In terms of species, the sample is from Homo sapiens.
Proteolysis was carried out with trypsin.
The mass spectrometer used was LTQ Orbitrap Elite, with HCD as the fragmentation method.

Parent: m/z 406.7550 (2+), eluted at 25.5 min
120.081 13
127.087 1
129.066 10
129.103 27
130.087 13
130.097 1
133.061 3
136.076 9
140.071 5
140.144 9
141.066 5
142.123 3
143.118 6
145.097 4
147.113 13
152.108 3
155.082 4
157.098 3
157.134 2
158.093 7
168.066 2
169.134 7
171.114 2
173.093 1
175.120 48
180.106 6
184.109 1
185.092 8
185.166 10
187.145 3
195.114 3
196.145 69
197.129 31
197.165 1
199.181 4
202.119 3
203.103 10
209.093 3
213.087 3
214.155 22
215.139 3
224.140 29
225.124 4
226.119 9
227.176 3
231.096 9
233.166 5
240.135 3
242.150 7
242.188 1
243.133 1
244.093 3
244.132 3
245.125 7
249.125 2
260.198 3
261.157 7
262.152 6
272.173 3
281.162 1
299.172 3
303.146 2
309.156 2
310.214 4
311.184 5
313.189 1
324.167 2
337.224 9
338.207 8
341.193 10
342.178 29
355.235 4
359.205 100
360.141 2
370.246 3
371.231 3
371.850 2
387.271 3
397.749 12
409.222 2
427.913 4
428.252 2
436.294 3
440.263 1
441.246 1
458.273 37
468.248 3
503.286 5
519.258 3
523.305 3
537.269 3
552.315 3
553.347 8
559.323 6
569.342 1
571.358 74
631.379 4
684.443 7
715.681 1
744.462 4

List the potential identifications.
QLLVPSR (near certain)

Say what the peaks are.
157.098 is int. PS-CO, 158.093 is y1-NH3, 169.134 is int. VP-CO, 175.120 is y1, 185.092 is int. PS, 197.129 is int. VP, 199.181 is int. LL-CO, 214.155 is a2, 224.140 is b2-H2O, 225.124 is b2-NH3, 227.176 is int. LL, 242.150 is b2, 245.125 is y2-NH3, 262.152 is y2, 310.214 is int. LVP, 337.224 is b3-H2O, 338.207 is b3-NH3, 341.193 is y3-H2O, 342.178 is y3-NH3, 355.235 is b3, 359.205 is y3, 397.749 is parent-H2O++, 436.294 is b4-H2O, 440.263 is y4-H2O, 441.246 is y4-NH3, 458.273 is y4, 553.347 is y5-H2O, 571.358 is y5, 684.443 is y6

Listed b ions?
b2 and b3.

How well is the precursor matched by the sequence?
A theoretical m/z of 406.7531 puts the error at +4.7 ppm.

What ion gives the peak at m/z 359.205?
The peak at m/z 359.205 belongs to y3, i.e. the last 3 residues (PSR), charge 1+.

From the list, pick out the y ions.
y1, y2, y3, y4, y5 and y6.